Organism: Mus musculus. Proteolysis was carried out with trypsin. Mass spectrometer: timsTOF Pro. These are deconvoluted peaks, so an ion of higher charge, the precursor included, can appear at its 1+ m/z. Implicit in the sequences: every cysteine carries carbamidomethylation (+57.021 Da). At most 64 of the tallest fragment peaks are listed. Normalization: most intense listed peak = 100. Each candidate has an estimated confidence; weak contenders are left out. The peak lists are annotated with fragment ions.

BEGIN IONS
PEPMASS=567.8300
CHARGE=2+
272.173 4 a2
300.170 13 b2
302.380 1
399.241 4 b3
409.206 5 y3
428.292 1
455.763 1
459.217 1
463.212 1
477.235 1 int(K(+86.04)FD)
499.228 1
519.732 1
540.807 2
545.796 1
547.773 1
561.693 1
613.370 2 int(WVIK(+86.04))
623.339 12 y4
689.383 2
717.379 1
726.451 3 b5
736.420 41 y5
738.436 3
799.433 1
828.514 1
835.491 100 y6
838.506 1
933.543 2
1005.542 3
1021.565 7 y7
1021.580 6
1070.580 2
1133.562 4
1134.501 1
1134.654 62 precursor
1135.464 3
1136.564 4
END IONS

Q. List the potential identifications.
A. LWVIK(+86.04)FDK
Estimated probability: 90%
Could also be: none in contention

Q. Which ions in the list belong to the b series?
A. b2, b3 and b5.

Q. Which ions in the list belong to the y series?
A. y3, y4, y5, y6 and y7.

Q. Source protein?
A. Stalled ribosome sensor GCN1 (Gcn1, E9PVA8), residues 1130 to 1137.